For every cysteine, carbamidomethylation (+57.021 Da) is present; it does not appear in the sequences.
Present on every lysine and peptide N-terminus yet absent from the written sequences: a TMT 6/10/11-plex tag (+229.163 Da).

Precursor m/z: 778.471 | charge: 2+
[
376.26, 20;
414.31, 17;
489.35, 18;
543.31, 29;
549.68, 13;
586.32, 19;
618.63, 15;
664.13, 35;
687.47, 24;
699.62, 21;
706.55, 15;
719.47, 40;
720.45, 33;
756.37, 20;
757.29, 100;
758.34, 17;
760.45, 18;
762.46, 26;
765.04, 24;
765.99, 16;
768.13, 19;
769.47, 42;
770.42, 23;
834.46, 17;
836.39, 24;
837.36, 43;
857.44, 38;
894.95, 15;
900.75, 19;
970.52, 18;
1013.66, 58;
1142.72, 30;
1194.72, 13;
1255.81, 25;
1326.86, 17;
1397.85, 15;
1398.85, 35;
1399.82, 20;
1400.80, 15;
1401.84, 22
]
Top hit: ALEGSVAIAGAVIR
Confidence: 0.99
Explained intensity: 31%
Backbone bonds with an ion: 6 of 13
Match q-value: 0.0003
Observed mass: 1554.927 Da
Cleavage: one end was not made by the enzyme
Labelled peaks:
- b(2), 414.31
- b(3), 543.31
- y(6), 586.32
- b(5), 687.47
- y(7), 699.62
- p-18^2, 769.47
- b(7), 857.44
- b(8), 970.52
- y(11), 1013.66
- y(12), 1142.72
- y(13), 1255.81

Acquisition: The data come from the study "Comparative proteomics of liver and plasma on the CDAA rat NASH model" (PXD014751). The analysed material came from Rattus norvegicus. The sample: strain: Han Wistar (RjHan:WI); time: 12 weeks on diet; diet: CDAA and CSAA animals mixed in one TMT plex. Digestion protease: trypsin. Fragmentation was carried out by CID, with Orbitrap Fusion Lumos as the instrument. Expect fragment mass errors of up to 0.5 m/z.